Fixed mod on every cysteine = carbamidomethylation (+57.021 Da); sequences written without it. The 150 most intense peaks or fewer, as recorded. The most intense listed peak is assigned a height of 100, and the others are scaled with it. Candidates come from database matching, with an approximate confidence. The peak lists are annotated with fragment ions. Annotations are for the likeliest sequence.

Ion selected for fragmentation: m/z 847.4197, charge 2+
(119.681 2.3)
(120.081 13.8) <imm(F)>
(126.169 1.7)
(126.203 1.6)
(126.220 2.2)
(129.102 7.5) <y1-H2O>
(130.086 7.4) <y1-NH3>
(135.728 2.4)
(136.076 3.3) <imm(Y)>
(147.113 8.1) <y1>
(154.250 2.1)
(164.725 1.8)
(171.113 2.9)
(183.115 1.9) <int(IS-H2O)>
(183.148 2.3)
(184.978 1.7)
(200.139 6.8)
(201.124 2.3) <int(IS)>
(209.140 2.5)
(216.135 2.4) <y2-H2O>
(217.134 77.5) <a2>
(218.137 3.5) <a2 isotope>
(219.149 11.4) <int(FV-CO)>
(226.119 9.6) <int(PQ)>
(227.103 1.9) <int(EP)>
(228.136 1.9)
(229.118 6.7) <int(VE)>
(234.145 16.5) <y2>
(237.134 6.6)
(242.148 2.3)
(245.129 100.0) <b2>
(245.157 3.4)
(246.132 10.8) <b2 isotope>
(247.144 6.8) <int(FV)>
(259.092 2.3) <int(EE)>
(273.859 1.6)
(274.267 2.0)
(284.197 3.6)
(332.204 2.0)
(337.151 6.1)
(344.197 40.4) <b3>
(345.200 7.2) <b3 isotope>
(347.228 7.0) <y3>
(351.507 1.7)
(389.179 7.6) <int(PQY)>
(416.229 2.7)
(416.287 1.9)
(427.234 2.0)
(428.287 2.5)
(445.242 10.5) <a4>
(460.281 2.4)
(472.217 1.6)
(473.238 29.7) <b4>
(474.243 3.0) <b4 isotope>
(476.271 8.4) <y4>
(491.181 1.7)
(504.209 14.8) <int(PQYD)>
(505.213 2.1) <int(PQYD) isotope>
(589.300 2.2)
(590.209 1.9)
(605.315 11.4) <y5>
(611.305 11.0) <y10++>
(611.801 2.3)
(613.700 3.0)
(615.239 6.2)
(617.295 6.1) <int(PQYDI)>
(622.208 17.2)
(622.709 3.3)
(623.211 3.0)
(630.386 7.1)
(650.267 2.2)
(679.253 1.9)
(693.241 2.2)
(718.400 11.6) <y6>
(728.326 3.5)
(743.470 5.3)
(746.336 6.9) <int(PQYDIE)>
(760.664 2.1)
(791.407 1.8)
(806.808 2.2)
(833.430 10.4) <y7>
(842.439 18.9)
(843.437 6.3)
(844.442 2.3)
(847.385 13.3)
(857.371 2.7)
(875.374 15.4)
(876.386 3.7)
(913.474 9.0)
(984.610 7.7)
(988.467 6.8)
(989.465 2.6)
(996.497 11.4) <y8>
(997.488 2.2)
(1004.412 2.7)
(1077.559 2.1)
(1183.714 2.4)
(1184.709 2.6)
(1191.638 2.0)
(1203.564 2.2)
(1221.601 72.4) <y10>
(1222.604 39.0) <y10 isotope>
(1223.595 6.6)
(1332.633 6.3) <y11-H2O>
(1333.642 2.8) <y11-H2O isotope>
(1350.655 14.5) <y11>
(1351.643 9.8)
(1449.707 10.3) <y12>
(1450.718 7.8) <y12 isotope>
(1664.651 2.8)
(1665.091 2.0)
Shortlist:
1) PFVEPQYDIEEISK - confident
Chemical formula: C78H116N16O26
Calculated monoisotopic mass: 1692.8247 Da
Precursor mass error: +0.1 ppm
Bond coverage: 11 of 13
Precursor neutral mass: 1692.825 Da

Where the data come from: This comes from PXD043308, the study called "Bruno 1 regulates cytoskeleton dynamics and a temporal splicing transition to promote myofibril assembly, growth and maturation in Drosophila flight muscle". Sample origin: Drosophila melanogaster. Recorded for this sample: material: flight muscle. Proteins were subjected to digestion with trypsin. The mass spectrometer used was Q Exactive HF, with HCD as the fragmentation method.